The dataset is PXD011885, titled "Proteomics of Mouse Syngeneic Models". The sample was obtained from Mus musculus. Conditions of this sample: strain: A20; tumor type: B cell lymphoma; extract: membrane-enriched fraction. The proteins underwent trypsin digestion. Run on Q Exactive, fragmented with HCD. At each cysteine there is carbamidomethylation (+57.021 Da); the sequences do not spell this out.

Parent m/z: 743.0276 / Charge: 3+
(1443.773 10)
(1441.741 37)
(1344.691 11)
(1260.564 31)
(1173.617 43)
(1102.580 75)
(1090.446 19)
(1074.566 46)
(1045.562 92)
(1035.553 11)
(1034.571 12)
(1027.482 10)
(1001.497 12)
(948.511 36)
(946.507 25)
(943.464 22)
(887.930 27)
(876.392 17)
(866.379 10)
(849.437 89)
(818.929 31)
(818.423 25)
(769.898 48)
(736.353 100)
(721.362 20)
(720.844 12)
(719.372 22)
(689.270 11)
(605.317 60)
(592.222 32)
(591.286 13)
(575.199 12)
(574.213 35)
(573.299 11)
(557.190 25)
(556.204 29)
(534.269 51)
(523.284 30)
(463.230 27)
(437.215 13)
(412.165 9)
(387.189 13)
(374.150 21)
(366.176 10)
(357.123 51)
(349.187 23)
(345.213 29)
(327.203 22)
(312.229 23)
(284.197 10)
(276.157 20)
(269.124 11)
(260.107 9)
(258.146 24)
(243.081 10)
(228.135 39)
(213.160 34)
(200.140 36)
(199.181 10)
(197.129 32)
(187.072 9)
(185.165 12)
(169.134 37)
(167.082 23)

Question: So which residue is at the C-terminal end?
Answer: K, that is, lysine.

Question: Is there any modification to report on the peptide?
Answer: No, none.

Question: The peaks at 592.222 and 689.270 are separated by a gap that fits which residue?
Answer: gap=97.048; residue=proline (P); residue mass=97.053

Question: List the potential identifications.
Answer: QMNMSPPPGNAGPVIMSLEEK [0.99]

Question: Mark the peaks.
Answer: {"int(PV-CO)": 169.134, "int(VI-CO)": 185.165, "int(PV)": 197.129, "int(VI)": 213.160, "b2-NH3": 243.081, "y2-H2O": 258.146, "b2": 260.107, "int(PGN)": 269.124, "y2": 276.157, "int(PPPG)": 349.187, "b3-NH3": 357.123, "int(PPGN)": 366.176, "b3": 374.150, "y3-H2O": 387.189, "int(PPGNA)": 437.215, "int(PPPGN)": 463.230, "y9 2+": 523.284, "int(PPPGNA)": 534.269, "b5-H2O": 574.213, "b5-NH3": 575.199, "b5": 592.222, "y5": 605.317, "b6": 689.270, "y14 2+": 721.362, "y6": 736.353, "y15 2+": 769.898, "y16 2+": 818.423, "y16 2+ isotope": 818.929, "y7": 849.437, "y8": 948.511, "y9": 1045.562, "y10": 1102.580, "y11": 1173.617, "y13": 1344.691, "y14": 1441.741}

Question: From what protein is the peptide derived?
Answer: Polyadenylate-binding protein 2 (Pabpn1, Q8CCS6), residues 142 to 162 (not unique: other genes encoding it, 1).

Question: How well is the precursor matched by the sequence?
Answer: theoretical_mz=743.0234; error=+5.7 ppm.

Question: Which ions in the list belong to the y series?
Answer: y2, y5, y6, y7, y8, y9, y10, y11, y13, y14, y15 and y16.

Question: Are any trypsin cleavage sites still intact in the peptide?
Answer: Count: 0.